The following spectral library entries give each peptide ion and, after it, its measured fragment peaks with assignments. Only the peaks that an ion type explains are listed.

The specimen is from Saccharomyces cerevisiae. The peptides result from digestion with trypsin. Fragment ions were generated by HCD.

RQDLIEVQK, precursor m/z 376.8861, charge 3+
101.072:14 imm. Q
102.056:9 imm. E
129.103:20 y1-H2O
130.087:9 y1-NH3
147.114:14 y1
228.137:7 internal-VQ
257.163:10 y2-H2O
258.145:20 y2-NH3
275.172:7 y2
285.169:11 b2
374.241:7 y3
383.169:6 b3-NH3
400.196:100 b3
485.279:13 y4-H2O
503.287:26 y4
513.282:48 b4
616.372:8 y5
Confidence: firm

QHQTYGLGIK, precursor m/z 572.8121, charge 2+
101.072:14 a1
110.072:35 imm. H
129.103:61 y1-H2O
130.087:50 y1-NH3
136.076:18 imm. Y
147.114:87 y1
248.116:45 b2-H2O
249.099:100 b2-NH3
260.199:18 y2
266.126:26 b2
317.219:34 y3
349.162:12 b6-H2O^2+
376.174:10 b3-H2O
377.160:26 b3-NH3
394.184:9 b3
430.306:12 y4
434.208:7 b8-H2O^2+
478.209:11 b4-NH3
487.327:24 y5
508.784:18 y9^2+
563.807:61 prec-H2O^2+
640.285:6 b5-H2O
650.392:29 y6
697.311:15 b6-H2O
751.437:48 y7
810.391:10 b7-H2O
811.384:8 b7-NH3
861.492:17 y8-H2O
862.477:41 y8-NH3
867.414:35 b8-H2O
879.500:46 y8
980.506:7 b9-H2O
Confidence: firm

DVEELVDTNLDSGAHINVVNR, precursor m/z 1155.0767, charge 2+
175.118:25 y1
259.093:54 internal-EE
344.147:29 b3
473.190:100 b4
586.277:62 b5
601.345:80 y5
714.431:34 y6
851.492:56 y7
1066.584:80 y10
1181.610:44 y11
1408.740:57 y13
1509.786:45 y14
1624.831:74 y15
Confidence: firm

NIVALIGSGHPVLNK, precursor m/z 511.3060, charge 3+
110.072:6 imm. H
129.103:15 y1-H2O
130.087:5 y1-NH3
143.118:35 internal-VA-CO
147.113:10 y1
157.134:12 internal-AL-CO
171.113:25 internal-VA
185.129:10 internal-AL
185.165:7 internal-IV-CO
197.130:3 internal-PV
199.181:11 internal-LI-CO
200.140:100 a2
213.161:3 internal-IV
227.177:2 internal-LI
228.135:27 b2
244.131:3 y2-NH3
258.147:3 internal-IGS
261.156:10 y2
284.198:18 internal-IVA
327.203:7 b3
339.143:6 internal-GSGH
374.240:7 y3
454.753:10 y9^2+
553.339:3 y5-NH3
567.838:5 y11^2+
570.363:30 y5
603.356:3 y12^2+
764.442:4 y7
851.477:6 y8
890.494:3 y9-H2O
891.478:4 y9-NH3
908.499:39 y9
1021.580:16 y10
1134.665:3 y11
Confidence: firm